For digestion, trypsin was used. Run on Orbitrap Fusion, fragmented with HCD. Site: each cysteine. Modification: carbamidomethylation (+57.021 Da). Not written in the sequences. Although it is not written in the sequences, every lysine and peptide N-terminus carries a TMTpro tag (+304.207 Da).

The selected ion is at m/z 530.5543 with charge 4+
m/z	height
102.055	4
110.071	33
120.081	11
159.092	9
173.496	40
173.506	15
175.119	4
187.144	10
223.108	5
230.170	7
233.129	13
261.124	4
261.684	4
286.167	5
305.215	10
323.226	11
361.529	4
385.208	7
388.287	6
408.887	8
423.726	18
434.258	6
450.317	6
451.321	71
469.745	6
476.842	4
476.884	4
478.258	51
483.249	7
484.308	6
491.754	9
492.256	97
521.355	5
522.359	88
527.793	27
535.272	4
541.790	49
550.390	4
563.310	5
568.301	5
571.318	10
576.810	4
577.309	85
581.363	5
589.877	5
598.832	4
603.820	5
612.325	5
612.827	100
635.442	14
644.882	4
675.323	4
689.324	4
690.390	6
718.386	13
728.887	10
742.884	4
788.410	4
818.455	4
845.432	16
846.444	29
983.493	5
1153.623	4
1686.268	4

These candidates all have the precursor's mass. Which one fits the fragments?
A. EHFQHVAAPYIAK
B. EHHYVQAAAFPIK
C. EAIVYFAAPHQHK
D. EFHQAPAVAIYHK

A; EHFQHVAAPYIAK. Count of matched b and y ions: 17 for A, 4 for B, 2 for C and 5 for D.

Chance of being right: 99%
Peaks accounted for: 451.321 y(1) | 522.359 y(2) | 261.684 y(2)++ | 635.442 y(3) | 434.258 b(1) | 571.318 b(2) | 718.386 b(3) | 846.444 b(4) | 423.726 b(4)++ | 492.256 b(5)++ | 541.790 b(6)++ | 361.529 b(6)+++ | 577.309 b(7)++ | 385.208 b(7)+++ | 612.827 b(8)++ | 408.887 b(8)+++ | 742.884 b(10)++ | 483.249 b(5)-H2O++ | 568.301 b(7)-H2O++ | 603.820 b(8)-H2O++ | 690.390 a(3) | 818.455 a(4) | 233.129 internal PY-CO | 261.124 internal PY | 102.055 imm. E | 110.071 imm. H | 120.081 imm. F | 305.215 tag ion